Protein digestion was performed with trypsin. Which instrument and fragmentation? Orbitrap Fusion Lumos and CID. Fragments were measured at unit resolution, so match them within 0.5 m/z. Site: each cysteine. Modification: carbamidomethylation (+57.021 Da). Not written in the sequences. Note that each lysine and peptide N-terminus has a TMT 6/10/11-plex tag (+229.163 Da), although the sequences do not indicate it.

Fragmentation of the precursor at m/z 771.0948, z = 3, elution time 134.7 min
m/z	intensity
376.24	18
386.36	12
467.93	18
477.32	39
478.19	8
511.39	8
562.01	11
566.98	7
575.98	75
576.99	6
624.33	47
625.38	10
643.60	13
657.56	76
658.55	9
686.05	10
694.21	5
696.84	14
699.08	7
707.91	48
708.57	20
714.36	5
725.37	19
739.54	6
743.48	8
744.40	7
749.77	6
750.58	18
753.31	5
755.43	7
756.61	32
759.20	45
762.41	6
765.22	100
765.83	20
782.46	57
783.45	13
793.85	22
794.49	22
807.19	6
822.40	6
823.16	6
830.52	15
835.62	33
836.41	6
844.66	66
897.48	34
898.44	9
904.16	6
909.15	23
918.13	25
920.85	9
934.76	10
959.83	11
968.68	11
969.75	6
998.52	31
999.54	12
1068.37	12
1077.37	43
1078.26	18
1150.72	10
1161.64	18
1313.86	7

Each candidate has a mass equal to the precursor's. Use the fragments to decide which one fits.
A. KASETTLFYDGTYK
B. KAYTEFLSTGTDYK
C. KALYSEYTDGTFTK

C, sequence KALYSEYTDGTFTK.

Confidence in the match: firm, 99%
Labelled peaks:
657.56 → b7 2+
575.98 → b6 2+
844.66 → b11 2+
782.46 → y5
707.91 → b8 2+
624.33 → y3
477.32 → y2
897.48 → y6
835.62 → b11-H2O 2+
756.61 → b9-H2O 2+
998.52 → y7
918.13 → b12 2+
909.15 → b12-H2O 2+
793.85 → b10 2+
725.37 → y4
1161.64 → y8
467.93 → b4 2+
376.24 → y1
783.45 → y5 isotope
386.36 → b3 2+
999.54 → y7 isotope
968.68 → b13 2+
1150.72 → b6
625.38 → y3 isotope
898.44 → y6 isotope
478.19 → y2 isotope
743.48 → a3
511.39 → b5 2+
699.08 → b8-H2O 2+
1313.86 → b7